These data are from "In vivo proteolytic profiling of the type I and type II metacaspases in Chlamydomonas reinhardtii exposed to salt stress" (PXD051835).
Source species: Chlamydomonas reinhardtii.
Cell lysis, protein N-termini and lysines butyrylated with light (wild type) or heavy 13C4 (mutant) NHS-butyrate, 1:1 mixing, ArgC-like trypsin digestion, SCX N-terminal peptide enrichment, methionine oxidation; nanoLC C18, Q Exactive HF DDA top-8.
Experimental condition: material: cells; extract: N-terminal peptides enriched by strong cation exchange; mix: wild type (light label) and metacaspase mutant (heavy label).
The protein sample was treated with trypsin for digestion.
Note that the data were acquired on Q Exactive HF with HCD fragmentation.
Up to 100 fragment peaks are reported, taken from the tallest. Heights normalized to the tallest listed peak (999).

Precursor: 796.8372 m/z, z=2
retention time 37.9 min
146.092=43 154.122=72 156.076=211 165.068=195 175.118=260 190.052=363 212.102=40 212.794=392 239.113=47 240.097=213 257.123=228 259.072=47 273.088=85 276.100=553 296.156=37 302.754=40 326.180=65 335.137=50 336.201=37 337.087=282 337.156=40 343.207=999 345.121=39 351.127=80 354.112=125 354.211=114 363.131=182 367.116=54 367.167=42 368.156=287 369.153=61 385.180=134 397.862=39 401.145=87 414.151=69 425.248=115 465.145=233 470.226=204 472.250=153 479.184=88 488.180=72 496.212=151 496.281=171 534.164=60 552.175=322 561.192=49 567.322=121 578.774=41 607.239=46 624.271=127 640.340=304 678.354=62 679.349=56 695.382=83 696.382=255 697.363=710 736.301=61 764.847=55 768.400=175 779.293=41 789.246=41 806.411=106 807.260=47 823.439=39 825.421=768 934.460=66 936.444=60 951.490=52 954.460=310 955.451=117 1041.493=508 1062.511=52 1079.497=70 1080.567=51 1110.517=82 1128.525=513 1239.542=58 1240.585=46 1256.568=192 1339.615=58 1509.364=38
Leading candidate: [+42.0106]-M[+15.9949]M[+15.9949]QSSEGAGPAEPAR (confident, 99%)
PTMs: acetylation on the N-terminus, oxidation on M1 and oxidation on M2 | Bonds covered: 12 of 14 | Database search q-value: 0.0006 | Taxon: Chlamydomonas reinhardtii | Measured neutral mass: 1591.660 Da | Order not shown by the fragments: P10-A11, P13-A14
Fragment ions:
y3	343.207
y9	825.421
y7	697.363
internal M[+15.9949]Q	276.100
y12	1128.525
y11	1041.493
b1	190.052
b4	552.175
y10	954.460
y6	640.340
b2	337.087
y1	175.118
b3	465.145
internal M[+15.9949]QS	363.131
y8	768.400
y4	472.250
b3-CH4SO	401.145
b2-CH4SO	273.088
y12-H2O	1110.517
b4-CH4SO	488.180
y3-NH3	326.180
b4-H2O	534.164
y10-H2O	936.444
y14-CH4SO	1339.615
y7-H2O	679.349
b7-H2O	807.260
internal M[+15.9949]QS-H2O	345.121